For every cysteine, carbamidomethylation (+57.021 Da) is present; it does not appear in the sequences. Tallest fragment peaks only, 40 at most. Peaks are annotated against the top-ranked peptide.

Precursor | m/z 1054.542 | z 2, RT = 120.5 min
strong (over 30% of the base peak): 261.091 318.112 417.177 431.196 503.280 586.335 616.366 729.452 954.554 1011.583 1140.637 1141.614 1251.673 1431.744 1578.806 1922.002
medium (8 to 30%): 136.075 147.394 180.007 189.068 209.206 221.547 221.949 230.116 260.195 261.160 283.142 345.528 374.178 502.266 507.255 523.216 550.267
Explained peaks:
136.08  Y immonium
189.07  int. GM
260.20  y2
261.09  int. ME
261.16  int. LF
318.11  int. GME
417.18  b4
431.20  int. GMEL
503.28  y4
616.37  y5
729.45  y6
954.55  y8
1011.58  y9
1140.64  y10
1251.67  y11-NH3
1431.74  y12
1578.81  y13
Proposed peptide: VGMELFYQEGPQLINEIK 99%
PTMs: none; Chemical formula: C96H150N22O29S; Monoisotopic mass: 2107.0660 Da; Matched intensity: 68%; Backbone bonds with an ion: 10 of 17; From protein: Orotidine 5'-phosphate decarboxylase (pyrF, P65595); Location: 32-49; Taxon: Staphylococcus aureus; Precursor neutral mass: 2107.069 Da; Order not shown by the fragments: V1-E4, Y7-Q8, P11-Q12, N15-E16, I17-K18

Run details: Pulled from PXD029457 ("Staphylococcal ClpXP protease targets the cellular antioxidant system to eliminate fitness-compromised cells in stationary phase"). organism=Staphylococcus aureus. The peptides result from digestion with trypsin. Which instrument? Orbitrap Fusion Lumos.